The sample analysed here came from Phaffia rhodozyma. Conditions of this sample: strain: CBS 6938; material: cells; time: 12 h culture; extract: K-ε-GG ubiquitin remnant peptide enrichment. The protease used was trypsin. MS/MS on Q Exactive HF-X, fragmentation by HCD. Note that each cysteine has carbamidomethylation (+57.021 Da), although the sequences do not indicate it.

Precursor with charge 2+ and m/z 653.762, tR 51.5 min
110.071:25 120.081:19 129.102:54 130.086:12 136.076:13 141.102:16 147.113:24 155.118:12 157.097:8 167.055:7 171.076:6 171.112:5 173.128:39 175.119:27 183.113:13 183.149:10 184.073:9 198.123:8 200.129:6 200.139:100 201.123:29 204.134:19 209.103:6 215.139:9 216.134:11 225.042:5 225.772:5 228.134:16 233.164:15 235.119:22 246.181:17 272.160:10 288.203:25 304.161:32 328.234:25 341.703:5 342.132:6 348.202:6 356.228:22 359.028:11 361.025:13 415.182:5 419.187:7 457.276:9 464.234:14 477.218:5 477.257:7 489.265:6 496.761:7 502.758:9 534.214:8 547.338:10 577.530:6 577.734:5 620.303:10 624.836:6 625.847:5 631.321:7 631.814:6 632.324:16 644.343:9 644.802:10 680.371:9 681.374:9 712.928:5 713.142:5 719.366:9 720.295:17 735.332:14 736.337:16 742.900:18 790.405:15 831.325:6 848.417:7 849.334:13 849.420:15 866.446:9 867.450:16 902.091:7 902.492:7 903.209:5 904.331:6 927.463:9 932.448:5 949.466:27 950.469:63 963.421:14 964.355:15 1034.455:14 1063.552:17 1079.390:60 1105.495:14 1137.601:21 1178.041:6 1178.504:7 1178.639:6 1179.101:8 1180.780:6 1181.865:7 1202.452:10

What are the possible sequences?
NIDDEWDDER
Confidence: 99%

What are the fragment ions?
200.139 = a2 | 1079.390 = y8 | 304.161 = y2 | 175.119 = y1 | 720.295 = y5 | 228.134 = b2 | 964.355 = y7 | 849.334 = y6 | 534.214 = y4 | 419.187 = y3 | 831.325 = y6-H2O

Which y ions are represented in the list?
y1, y2, y3, y4, y5, y6, y7 and y8.

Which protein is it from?
Polyadenylate-binding protein (A0A0F7SJR2), residues 312 to 321.